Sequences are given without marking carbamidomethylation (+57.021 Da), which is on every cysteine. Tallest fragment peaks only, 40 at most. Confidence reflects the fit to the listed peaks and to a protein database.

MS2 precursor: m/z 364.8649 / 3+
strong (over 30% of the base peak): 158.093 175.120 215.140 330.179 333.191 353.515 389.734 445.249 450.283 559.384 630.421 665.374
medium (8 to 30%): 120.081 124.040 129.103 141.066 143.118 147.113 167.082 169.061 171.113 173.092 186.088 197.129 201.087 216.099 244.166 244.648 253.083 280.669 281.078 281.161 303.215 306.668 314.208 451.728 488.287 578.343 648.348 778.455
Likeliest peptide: NAEISQFKR
Est. probability: 99%
PTMs: none
Elemental formula: C47H77N15O15
Monoisotopic mass: 1091.5724 Da
Error: +0.5 ppm
Backbone bonds with an ion: 7 of 8
Order taken from the database: N1-A2
Fragment ions:
| m/z | ion |
|---|---|
| 120.081 | immonium F |
| 158.093 | a2+ |
| 169.061 | b2-NH3+ |
| 173.092 | internal AE-CO |
| 175.120 | y1+ |
| 186.088 | b2+ |
| 201.087 | internal AE |
| 216.099 | internal SQ |
| 281.161 | y4-NH3++ |
| 303.215 | y2+ |
| 333.191 | y5++ |
| 389.734 | y6++ |
| 445.249 | y7-H2O++ |
| 450.283 | y3+ |
| 578.343 | y4+ |
| 648.348 | y5-NH3+ |
| 665.374 | y5+ |
| 778.455 | y6+ |

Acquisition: Species of origin: Homo sapiens. Spectra were acquired by HCD fragmentation.